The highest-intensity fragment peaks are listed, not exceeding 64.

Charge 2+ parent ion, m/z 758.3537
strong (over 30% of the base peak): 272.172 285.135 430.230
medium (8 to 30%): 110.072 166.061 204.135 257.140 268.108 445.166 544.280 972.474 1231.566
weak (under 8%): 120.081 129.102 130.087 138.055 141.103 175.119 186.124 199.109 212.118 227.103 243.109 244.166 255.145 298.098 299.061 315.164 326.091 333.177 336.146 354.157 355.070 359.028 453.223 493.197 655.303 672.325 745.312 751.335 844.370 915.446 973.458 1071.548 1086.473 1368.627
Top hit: FHC(+57.02)VGGSVQNPE(+57.02)K (low, 60%); or FHC(+57.02)VGGSVQNPEK(+57.02) (very low, 15%)
Precursor neutral mass: 1514.693 Da
Fragment ions (first sequence):
mz,ion
110.072,immonium H
120.081,immonium F
129.102,y1-H2O
130.087,y1-NH3
243.109,QN internal
257.140,a2
285.135,b2
298.098,HC(+57.02) internal
315.164,y2-H2O
333.177,y2
430.230,y3
445.166,b3
544.280,y4
655.303,y5-NH3
672.325,y5
745.312,b7
844.370,b8
915.446,y8
972.474,y9
1071.548,y10
1086.473,b10
1231.566,y11
1368.627,y12

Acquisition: organism=Mus musculus. Sample details: strain: NOD; material: pancreatic islets. Peptides were generated by digestion with trypsin. Spectra from timsTOF. Note that fragments of known charge are reported as if singly charged.